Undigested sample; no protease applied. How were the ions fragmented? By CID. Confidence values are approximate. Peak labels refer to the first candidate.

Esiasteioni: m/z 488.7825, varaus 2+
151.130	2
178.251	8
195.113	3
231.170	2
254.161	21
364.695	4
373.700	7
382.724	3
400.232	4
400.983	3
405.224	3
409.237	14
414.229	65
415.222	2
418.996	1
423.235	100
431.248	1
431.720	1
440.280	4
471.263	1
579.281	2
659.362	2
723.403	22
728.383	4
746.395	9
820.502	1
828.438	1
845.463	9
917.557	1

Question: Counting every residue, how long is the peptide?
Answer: 9 amino acid residues.

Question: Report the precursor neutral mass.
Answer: 975.550 Da = 2 × (m/z − 1.00728).

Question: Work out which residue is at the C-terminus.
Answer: L/I (leucine or isoleucine).

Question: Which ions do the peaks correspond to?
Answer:
- y2 +VI, 231.170
- y7, 723.403
- b2 +RP, 254.161
- b6, 659.362
- b7 +S, 746.395
- b7^2, 373.700
- b8 +V, 845.463
- b8^2, 423.235
- y4-NH3, 415.222
- b7-H2O, 728.383
- b7-H2O^2, 364.695
- b8-NH3, 828.438
- internal-PP, 195.113

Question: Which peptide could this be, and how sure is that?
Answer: RPPPPNSVI - 0.99

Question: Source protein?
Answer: Transcription factor Dp-1 (TFDP1, Q14186), residues 249 to 257.

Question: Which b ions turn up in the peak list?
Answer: b2, b6, b7 and b8.